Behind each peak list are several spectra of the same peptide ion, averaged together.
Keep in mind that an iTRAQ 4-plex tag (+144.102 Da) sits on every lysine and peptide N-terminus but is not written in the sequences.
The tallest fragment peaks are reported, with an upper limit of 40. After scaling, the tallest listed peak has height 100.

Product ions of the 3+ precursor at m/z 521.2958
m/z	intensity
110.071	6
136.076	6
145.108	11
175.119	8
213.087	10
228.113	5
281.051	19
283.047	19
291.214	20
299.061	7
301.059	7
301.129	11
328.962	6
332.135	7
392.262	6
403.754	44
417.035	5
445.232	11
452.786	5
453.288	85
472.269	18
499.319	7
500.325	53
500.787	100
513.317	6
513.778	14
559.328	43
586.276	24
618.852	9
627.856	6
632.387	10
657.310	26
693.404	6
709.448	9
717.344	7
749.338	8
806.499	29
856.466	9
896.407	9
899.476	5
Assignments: y1 +R = 175.119, y4 +YVK = 709.448, y5 +P = 806.499, y5^2 = 403.754, y6^2 +V = 453.288, y8^2 +PD = 559.328, y9^2 +H = 627.856, b2 +YH = 445.232, b4 +PD = 657.310, y9-18^2 = 618.852, int(PD) = 213.087, int(PYVK) = 632.387, Imm-H = 110.071, Imm-Y = 136.076, cleaved tag = 145.108
Putative IDs:
- YHPDVPYVKR (confidence 99%)
Molecular formula: C68[13C]6H112N18[15N]2O17 | Monoisotopic mass: 1560.8656 Da

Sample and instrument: The sample was prepared from Plasmodium falciparum. These are HCD spectra.